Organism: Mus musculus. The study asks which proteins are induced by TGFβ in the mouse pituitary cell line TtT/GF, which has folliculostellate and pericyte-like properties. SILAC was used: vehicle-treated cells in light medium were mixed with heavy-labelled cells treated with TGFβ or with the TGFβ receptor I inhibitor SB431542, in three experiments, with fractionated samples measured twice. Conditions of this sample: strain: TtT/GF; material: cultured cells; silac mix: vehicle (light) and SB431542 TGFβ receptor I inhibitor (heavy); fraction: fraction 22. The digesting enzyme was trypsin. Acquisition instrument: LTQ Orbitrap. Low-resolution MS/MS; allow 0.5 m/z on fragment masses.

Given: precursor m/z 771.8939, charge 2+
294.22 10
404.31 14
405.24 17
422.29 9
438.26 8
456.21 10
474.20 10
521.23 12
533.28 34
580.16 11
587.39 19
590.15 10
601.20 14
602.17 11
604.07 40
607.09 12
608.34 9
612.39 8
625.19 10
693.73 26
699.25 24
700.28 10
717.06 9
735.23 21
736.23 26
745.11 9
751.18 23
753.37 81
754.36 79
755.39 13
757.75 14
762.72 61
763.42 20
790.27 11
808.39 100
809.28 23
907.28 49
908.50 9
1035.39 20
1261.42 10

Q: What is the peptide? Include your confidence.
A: GVYSTQVGFAGGHTR[Label:13C(6)]
Match confidence: confident

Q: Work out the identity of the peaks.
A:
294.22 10 ?
404.31 14 ?
405.24 17 ?
422.29 9 ?
438.26 8 ?
456.21 10 ?
474.20 10 ?
521.23 12 ?
533.28 34 y5
580.16 11 ?
587.39 19 ?
590.15 10 ?
601.20 14 ?
602.17 11 ?
604.07 40 y6
607.09 12 ?
608.34 9 ?
612.39 8 y12++
625.19 10 ?
693.73 26 y13++
699.25 24 ?
700.28 10 ?
717.06 9 ?
735.23 21 b7
736.23 26 ?
745.11 9 ?
751.18 23 y7
753.37 81 ?
754.36 79 ?
755.39 13 ?
757.75 14 ?
762.72 61 precursor-H2O++
763.42 20 ?
790.27 11 y8-H2O
808.39 100 y8
809.28 23 y8 13C
907.28 49 y9
908.50 9 ?
1035.39 20 y10
1261.42 10 b13

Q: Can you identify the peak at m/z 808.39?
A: The ion at m/z 808.39 is y8, corresponding to the last 8 residues (GFAGGHTR), charge 1+.

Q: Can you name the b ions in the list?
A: b7 and b13.

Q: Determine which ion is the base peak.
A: Peak at m/z 808.39, assigned y8: the last 8 residues (GFAGGHTR), charge 1+.